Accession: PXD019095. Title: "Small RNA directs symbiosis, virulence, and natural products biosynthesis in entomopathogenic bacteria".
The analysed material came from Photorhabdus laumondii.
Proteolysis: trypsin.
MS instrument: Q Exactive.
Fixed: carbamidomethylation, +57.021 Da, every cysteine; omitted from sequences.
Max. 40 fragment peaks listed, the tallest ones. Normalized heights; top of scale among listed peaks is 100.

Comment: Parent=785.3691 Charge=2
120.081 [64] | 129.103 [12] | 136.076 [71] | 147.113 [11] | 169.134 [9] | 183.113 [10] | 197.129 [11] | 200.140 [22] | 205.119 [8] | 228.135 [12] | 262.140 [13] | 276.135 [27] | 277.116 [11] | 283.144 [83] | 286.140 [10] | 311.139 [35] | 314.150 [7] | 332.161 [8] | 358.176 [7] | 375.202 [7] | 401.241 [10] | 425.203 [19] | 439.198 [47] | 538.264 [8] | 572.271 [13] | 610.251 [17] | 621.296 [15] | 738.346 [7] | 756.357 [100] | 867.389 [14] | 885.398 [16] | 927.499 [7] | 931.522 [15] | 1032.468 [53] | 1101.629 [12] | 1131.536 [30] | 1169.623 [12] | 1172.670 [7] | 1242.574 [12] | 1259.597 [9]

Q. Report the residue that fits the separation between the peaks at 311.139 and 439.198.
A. The match is glutamine (Q): gap 128.059, residue mass 128.059.

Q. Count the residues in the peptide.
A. It has 12 residues.

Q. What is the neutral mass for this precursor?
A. It comes to 1568.724 Da, via (m/z − 1.00728) × 2.

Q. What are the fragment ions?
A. 147.113 is y1 | 262.140 is y2 | 425.203 is y3 | 572.271 is y4 | 756.357 is y6 | 885.398 is y7 | 1032.468 is y8 | 1131.536 is y9 | 1259.597 is y10 | 311.139 is b2 | 439.198 is b3 | 538.264 is b4 | 129.103 is y1-H2O | 738.346 is y6-H2O | 867.389 is y7-H2O | 1242.574 is y10-NH3 | 621.296 is y10-H2O++ | 283.144 is a2 | 200.140 is int QV-CO | 228.135 is int QV | 276.135 is int FQ | 277.116 is int FE | 314.150 is int PSF-H2O | 332.161 is int PSF | 375.202 is int FQV | 610.251 is int PSFYD | 120.081 is imm. F | 136.076 is imm. Y

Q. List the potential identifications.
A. YFQVFEPSFYDK (99%)

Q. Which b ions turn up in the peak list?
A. b2, b3 and b4.

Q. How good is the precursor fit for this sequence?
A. Using the theoretical m/z of 785.3666, one obtains an error of +3.1 ppm.

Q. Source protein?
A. NADH-quinone oxidoreductase (nuoG, A0A6L9JWE0), residues 630 to 641.